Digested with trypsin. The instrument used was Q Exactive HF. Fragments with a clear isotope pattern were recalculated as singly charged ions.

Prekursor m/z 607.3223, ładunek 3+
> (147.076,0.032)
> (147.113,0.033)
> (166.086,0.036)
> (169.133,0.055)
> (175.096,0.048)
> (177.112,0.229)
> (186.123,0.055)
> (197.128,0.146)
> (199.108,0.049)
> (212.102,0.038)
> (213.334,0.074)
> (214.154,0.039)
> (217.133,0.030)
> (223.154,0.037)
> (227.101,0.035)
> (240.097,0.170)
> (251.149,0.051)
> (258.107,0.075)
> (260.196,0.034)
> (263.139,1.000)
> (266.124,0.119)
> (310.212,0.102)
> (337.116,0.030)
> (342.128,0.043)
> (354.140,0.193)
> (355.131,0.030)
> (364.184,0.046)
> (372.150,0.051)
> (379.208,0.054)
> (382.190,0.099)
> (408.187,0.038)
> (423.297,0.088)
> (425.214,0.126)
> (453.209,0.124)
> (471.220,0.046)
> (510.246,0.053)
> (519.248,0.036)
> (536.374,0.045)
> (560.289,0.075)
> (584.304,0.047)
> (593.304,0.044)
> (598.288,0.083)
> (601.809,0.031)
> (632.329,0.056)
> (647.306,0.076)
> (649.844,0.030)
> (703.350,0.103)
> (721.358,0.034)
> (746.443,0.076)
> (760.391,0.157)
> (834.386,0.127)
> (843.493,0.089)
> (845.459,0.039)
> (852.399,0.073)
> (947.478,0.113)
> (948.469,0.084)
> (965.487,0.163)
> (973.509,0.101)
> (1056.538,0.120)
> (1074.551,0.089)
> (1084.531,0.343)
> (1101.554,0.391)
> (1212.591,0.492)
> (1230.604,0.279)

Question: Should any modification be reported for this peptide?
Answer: Negative.

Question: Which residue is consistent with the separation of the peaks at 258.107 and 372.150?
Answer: Taking the difference yields 114.043, in agreement with asparagine (N), residue mass 114.043.

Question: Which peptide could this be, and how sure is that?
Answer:
  EQNVLHMLHQILTPF: secure

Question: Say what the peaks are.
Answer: y1 166.09, TP internal 199.11, LH-CO internal 223.15, b2-H2O 240.10, LH internal 251.15, b2 258.11, y2 263.14, HQ internal 266.12, b3-H2O 354.14, y3 364.18, b3 372.15, LHQ internal 379.21, LHM internal 382.19, b4-H2O 453.21, b4 471.22, MLHQ internal 510.25, HMLH internal 519.25, b5 584.30, b6-H2O 703.35, b6 721.36, b7-H2O 834.39, b7 852.40, b8-H2O 947.48, b8 965.49, b9-H2O 1084.53, b10-H2O 1212.59, b10 1230.60

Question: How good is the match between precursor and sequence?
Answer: Error 0.0 ppm vs. calculated m/z 607.3223.

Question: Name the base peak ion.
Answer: m/z 263.139 = y2; the last 2 residues (PF), charge 1+.